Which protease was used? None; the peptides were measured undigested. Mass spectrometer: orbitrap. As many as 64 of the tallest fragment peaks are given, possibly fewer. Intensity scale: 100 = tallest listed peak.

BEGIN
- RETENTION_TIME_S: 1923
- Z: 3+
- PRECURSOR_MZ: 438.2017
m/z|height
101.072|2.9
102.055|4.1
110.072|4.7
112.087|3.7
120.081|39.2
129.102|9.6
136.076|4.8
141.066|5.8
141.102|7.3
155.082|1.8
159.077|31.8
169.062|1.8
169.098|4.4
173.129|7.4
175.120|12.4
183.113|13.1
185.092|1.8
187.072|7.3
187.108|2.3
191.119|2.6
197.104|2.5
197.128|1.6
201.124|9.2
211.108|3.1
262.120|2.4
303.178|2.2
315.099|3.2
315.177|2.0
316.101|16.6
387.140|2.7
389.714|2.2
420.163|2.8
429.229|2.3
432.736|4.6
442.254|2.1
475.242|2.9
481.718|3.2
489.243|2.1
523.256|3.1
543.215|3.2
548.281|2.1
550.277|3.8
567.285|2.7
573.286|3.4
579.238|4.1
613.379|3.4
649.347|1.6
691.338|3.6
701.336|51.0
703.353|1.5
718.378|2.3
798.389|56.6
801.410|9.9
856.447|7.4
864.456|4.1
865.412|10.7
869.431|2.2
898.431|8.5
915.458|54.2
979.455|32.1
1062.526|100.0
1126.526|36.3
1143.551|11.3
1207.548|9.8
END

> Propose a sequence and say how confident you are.
DAFNM(+15.99)QMRQR
Certainty: 95%

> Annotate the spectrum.
y1 at 175.12, y2 at 303.18, y5 at 718.38, y6 at 865.41, y7 at 979.46, y8 at 1126.53, b2 at 187.07, y3-NH3 at 442.25, y4-NH3 at 573.29, y6-CH4SO at 801.41, y7-CH4SO at 915.46, y7-NH3^2 at 481.72, y8-CH4SO at 1062.53, b2-H2O at 169.06, a2 at 159.08, Q immonium at 101.07, R-NH3 immonium at 112.09, F immonium at 120.08

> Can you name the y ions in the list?
y1, y2, y5, y6, y7 and y8.

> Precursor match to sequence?
The calculated m/z equals 438.2010; accordingly, the error equals +1.6 ppm.

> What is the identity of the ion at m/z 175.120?
The peak at m/z 175.120 is the ion y1, which here means the last residue (R), charge 1+.

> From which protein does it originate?
Lysine-specific demethylase 5A (KDM5A, P29375), residues 273 to 282.